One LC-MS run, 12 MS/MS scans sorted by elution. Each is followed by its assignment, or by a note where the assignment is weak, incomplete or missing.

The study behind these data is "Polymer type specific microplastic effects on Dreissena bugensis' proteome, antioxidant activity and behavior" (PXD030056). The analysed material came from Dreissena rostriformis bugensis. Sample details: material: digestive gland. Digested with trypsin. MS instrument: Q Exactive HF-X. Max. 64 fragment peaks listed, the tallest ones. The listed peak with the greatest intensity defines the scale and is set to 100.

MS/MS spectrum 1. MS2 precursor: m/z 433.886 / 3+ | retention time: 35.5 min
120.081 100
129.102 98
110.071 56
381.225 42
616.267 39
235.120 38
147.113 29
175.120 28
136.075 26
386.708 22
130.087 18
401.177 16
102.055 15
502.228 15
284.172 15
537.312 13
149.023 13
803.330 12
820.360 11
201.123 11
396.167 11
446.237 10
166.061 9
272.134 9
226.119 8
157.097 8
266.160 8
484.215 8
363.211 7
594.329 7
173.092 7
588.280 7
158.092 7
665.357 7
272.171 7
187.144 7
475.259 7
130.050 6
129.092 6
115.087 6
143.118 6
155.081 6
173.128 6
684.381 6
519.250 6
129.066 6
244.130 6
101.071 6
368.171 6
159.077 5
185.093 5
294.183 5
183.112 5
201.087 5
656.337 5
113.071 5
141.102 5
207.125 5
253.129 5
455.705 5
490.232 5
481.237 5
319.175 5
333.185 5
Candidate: RDETNFGVPHK (confidence 99%)
Theoretical neutral mass: 1298.6367 Da
Bonds covered: 9 of 10
From protein: Small ribosomal subunit protein RACK1 (DPMN_025472, A0A9D4LPD0)
Fragment assignments: 120.081 (Imm-F), 129.102 (y1-H2O), 110.071 (Imm-H), 381.225 (y3), 616.267 (b5), 235.120 (int PH), 147.113 (y1), 130.087 (y1-NH3), 401.177 (b3), 102.055 (Imm-E), 502.228 (b4), 284.172 (y2), 537.312 (y5), 803.330 (b7-NH3), 820.360 (b7), 272.134 (b2), 157.097 (int GV), 266.160 (y2-H2O), 484.215 (b4-H2O), 363.211 (y3-H2O), 684.381 (y6), 207.125 (int PH-CO)

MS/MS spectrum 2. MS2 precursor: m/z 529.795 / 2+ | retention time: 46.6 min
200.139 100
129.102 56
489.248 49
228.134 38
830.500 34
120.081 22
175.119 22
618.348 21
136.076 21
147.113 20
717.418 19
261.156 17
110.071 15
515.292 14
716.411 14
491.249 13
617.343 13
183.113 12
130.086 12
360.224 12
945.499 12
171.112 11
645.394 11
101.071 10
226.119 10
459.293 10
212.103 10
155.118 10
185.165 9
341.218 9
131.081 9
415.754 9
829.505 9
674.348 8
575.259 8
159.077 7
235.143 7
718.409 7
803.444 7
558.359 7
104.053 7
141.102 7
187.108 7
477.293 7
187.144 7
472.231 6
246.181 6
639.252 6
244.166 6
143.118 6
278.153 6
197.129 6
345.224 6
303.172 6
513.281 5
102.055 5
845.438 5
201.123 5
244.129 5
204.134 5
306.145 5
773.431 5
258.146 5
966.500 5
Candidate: LGDQSVVVNK (confidence 90%)
Theoretical neutral mass: 1057.5768 Da
Bonds covered: 8 of 9
From protein: Dolichyl-diphosphooligosaccharide--protein glycosyltransferase subunit 2 (DPMN_069810, A0A9D3YZQ2)
Fragment assignments: 129.102 (y1-H2O), 147.113 (y1), 261.156 (y2), 130.086 (y1-NH3), 360.224 (y3), 945.499 (y9), 171.112 (b2), 645.394 (y6), 101.071 (Imm-Q), 459.293 (y4), 558.359 (y5), 143.118 (a2), 244.129 (y2-NH3), 258.146 (a3)

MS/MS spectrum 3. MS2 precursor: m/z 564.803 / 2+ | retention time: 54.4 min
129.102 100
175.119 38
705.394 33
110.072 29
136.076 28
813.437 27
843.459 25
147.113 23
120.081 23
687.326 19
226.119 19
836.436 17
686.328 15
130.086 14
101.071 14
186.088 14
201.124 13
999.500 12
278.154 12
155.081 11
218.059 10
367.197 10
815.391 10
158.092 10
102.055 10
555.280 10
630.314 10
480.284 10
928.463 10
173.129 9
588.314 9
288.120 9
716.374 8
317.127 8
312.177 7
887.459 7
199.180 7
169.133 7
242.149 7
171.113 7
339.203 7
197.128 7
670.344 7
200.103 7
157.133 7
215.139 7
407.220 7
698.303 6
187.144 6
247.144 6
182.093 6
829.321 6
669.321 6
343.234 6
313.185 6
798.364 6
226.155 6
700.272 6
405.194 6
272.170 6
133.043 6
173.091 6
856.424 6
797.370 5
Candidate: KYMPQLGYK isolated at M+1 (confidence 99%)
Theoretical neutral mass: 1126.5845 Da
Bonds covered: 6 of 8
Fragment assignments: 129.102 (y1-H2O), 705.394 (y6), 136.076 (Imm-Y), 147.113 (y1), 836.436 (y7), 130.086 (y1-NH3), 101.071 (Imm-Q), 999.500 (y8), 367.197 (y3), 630.314 (b5-H2O), 480.284 (y4), 339.203 (int PQL), 405.194 (b3-H2O)

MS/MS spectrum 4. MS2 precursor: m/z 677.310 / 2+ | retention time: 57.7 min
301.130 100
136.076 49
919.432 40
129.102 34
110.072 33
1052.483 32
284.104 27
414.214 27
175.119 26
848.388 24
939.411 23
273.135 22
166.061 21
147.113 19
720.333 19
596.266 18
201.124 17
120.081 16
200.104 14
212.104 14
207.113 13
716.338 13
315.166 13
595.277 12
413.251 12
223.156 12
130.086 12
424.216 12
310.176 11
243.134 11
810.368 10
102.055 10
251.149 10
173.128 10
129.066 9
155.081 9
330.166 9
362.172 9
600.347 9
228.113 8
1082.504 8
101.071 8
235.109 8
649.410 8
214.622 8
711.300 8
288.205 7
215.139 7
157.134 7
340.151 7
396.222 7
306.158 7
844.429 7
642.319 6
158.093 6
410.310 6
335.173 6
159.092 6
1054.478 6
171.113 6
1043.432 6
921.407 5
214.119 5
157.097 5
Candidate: YHIEVDGDNYK isolated at M+1 (confidence 99%)
Theoretical neutral mass: 1351.6044 Da
Bonds covered: 9 of 10
From protein: non-specific serine/threonine protein kinase (DPMN_000993, A0A9D4MKL8)
Fragment assignments: 301.130 (b2), 136.076 (Imm-Y), 129.102 (y1-H2O), 110.072 (Imm-H), 1052.483 (y9), 414.214 (b3), 939.411 (y8), 273.135 (a2), 147.113 (y1), 596.266 (y5), 595.277 (y10++), 223.156 (int HI-CO), 130.086 (y1-NH3), 424.216 (y3), 310.176 (y2), 243.134 (int IE), 810.368 (y7), 102.055 (Imm-E), 251.149 (int HI), 711.300 (y6), 215.139 (int IE-CO), 642.319 (b5), 1043.432 (b9), 921.407 (y8-H2O)

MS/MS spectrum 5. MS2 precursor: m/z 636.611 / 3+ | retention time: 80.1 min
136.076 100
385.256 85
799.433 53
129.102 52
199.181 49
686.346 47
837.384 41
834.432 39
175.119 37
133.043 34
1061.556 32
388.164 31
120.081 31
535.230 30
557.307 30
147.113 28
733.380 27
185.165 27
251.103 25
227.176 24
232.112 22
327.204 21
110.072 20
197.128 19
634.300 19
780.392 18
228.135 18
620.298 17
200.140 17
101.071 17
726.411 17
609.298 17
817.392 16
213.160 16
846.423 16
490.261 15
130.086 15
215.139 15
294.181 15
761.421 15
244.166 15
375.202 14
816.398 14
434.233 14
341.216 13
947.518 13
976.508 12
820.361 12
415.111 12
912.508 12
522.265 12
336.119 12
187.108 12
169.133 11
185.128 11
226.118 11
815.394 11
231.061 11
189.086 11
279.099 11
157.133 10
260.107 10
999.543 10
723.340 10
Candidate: C[+57.0215]VQFVYGGC[+57.0215]GGNSNNFK (confidence 99%)
Theoretical neutral mass: 1906.8091 Da
Bonds covered: 10 of 16
From protein: Papilin (DPMN_016823, A0A9D4NAD3)
Fragment assignments: 136.076 (Imm-Y), 129.102 (y1-H2O), 837.384 (y8), 133.043 (a1), 388.164 (b3), 120.081 (Imm-F), 535.230 (b4), 147.113 (y1), 232.112 (a2), 634.300 (b5), 101.071 (Imm-Q), 609.298 (y5), 130.086 (y1-NH3), 294.181 (y2), 375.202 (int VQF), 820.361 (y8-NH3), 522.265 (y4), 260.107 (b2), 723.340 (y6)

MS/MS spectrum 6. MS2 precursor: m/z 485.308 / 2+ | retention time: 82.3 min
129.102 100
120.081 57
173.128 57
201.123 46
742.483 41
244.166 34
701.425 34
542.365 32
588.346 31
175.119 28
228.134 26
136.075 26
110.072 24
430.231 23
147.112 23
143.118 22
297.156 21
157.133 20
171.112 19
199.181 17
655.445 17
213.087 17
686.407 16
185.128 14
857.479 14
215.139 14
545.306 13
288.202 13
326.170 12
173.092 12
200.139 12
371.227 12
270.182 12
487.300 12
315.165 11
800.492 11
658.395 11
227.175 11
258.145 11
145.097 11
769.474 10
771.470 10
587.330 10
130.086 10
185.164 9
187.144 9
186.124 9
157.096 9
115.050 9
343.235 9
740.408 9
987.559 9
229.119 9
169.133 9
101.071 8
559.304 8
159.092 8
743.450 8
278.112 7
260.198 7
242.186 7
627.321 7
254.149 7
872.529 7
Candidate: [+43.0058]-ALSLGLKPK (confidence 80%); else something else (confidence 20%)
Fragment assignments: 129.102 (y1-H2O), 742.483 (y7), 244.166 (y2), 542.365 (y5), 228.134 (b2), 147.112 (y1), 297.156 (b3-H2O), 655.445 (y6), 200.139 (a2), 371.227 (int LSLG), 315.165 (b3), 258.145 (int SLG), 130.086 (y1-NH3), 115.050 (b1)

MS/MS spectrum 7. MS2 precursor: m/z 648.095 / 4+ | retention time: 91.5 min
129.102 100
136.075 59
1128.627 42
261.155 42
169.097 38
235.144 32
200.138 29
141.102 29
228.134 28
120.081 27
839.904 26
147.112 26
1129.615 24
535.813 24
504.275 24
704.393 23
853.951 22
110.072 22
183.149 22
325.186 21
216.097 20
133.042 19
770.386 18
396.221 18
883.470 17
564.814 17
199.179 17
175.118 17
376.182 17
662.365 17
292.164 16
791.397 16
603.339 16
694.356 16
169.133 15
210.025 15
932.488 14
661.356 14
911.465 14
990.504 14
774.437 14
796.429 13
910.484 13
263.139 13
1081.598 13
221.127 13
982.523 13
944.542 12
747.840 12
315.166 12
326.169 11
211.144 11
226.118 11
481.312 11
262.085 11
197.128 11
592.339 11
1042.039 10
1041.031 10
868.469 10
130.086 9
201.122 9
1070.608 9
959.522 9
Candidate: unknown

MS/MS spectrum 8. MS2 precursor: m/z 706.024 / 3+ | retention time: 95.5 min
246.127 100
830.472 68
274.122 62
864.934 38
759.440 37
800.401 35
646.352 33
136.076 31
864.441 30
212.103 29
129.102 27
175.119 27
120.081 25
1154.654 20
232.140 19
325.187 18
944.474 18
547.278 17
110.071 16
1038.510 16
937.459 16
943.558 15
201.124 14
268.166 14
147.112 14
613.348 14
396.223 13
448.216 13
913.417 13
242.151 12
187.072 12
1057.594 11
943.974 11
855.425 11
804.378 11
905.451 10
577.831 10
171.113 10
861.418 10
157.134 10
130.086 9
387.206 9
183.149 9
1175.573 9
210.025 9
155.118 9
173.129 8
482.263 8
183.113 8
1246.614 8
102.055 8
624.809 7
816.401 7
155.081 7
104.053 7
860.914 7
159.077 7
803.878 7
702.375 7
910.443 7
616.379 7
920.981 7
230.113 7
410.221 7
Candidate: C[+57.0215]IIPGLVDAHTHPVWAGDR isolated at M+2 (confidence 90%)
Theoretical neutral mass: 2113.0527 Da
Bonds covered: 8 of 18
From protein: Probable imidazolonepropionase (DPMN_004275, A0A9D4MRG9)
Fragment assignments: 246.127 (a2), 274.122 (b2), 800.401 (y7), 864.441 (y16++), 175.119 (y1), 110.071 (Imm-H), 1038.510 (y9), 937.459 (y8), 268.166 (int IPG), 855.425 (y16-H2O++), 387.206 (b3), 1175.573 (y10), 482.263 (int PGLVD), 1246.614 (y11), 920.981 (y17++)

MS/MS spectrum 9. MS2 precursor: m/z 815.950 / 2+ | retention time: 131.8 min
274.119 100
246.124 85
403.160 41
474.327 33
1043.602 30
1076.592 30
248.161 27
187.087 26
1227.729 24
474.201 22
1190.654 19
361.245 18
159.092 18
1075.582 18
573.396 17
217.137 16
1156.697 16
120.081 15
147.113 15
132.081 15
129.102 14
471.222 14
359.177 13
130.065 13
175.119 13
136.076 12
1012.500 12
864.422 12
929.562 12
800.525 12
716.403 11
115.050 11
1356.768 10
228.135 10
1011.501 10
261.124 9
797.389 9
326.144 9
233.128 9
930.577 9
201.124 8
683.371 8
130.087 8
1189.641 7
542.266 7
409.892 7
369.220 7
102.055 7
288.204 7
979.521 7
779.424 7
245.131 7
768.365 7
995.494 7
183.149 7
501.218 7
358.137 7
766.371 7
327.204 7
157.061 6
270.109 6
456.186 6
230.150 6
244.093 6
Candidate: SWEALNENIVLLTK isolated at M+1 (confidence 99%)
Theoretical neutral mass: 1628.8774 Da
Bonds covered: 11 of 13
From protein: PCI domain-containing protein (DPMN_026575, A0A9D4LRE2)
Fragment assignments: 274.119 (b2), 246.124 (a2), 403.160 (b3), 474.327 (y4), 1043.602 (y9), 248.161 (y2), 1227.729 (y11), 474.201 (b4), 361.245 (y3), 159.092 (Imm-W), 573.396 (y5), 1156.697 (y10), 147.113 (y1), 129.102 (y1-H2O), 471.222 (int LNEN), 929.562 (y8), 800.525 (y7), 1356.768 (y12), 228.135 (int LN), 130.087 (y1-NH3), 102.055 (Imm-E), 358.137 (int NEN), 327.204 (int NIV), 456.186 (b4-H2O), 230.150 (y2-H2O), 244.093 (int NE)

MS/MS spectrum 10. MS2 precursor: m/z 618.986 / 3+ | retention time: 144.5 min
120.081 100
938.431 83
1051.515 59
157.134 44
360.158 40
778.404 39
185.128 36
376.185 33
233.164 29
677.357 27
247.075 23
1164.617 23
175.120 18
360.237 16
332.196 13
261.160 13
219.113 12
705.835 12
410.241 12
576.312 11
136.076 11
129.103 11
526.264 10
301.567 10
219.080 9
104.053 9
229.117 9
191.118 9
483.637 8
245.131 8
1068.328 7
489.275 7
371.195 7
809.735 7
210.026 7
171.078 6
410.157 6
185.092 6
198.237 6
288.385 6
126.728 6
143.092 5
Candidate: none found

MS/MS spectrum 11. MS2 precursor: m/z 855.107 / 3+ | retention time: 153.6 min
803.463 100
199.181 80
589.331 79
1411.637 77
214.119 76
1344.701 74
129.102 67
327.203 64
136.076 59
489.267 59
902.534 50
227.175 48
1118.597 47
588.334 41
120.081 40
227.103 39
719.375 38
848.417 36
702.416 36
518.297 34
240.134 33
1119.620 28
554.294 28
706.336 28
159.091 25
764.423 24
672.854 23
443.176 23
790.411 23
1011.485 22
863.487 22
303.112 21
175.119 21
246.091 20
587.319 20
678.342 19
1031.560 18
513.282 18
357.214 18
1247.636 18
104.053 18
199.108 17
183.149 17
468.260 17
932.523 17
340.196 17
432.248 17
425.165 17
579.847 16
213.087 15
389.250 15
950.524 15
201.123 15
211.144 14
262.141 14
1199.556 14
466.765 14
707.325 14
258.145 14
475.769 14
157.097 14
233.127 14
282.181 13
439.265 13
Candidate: VNLWPYSTSGLPESEVTIAEITR isolated at M+1 (confidence 99%)
Theoretical neutral mass: 2561.3013 Da
Bonds covered: 12 of 22
Fragment assignments: 803.463 (y7), 589.331 (y5), 214.119 (b2), 1344.701 (y12), 327.203 (b3), 136.076 (Imm-Y), 902.534 (y8), 1118.597 (y10), 702.416 (y6), 518.297 (y4), 240.134 (int SGL-H2O), 159.091 (Imm-W), 672.854 (y12++), 443.176 (int PESE), 175.119 (y1), 513.282 (b4), 389.250 (y3), 258.145 (int SGL)

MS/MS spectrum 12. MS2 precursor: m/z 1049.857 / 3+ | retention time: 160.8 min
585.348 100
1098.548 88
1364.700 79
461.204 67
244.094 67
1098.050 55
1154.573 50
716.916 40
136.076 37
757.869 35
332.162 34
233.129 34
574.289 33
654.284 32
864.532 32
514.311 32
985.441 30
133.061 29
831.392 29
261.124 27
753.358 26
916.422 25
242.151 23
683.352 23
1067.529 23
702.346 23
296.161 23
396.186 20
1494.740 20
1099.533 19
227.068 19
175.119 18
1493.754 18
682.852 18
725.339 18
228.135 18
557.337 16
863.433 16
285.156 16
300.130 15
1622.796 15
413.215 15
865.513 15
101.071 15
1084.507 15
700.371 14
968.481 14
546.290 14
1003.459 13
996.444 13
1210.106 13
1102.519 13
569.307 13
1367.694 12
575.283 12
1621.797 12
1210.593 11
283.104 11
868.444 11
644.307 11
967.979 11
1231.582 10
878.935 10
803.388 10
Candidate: NGQLRAINPEAGFFGVAPGTSMKTNPNAMR isolated at M+1 (confidence 55%); else something else (confidence 45%)
Fragment assignments: 574.289 (b11-NH3++), 702.346 (y6), 396.186 (b4-NH3), 1099.533 (b22-H2O++), 175.119 (y1), 863.433 (b17-NH3++), 285.156 (b5++), 300.130 (b3), 413.215 (b4), 101.071 (Imm-Q), 569.307 (b5), 1367.694 (y26++), 575.283 (y10++), 283.104 (b3-NH3), 803.388 (y7)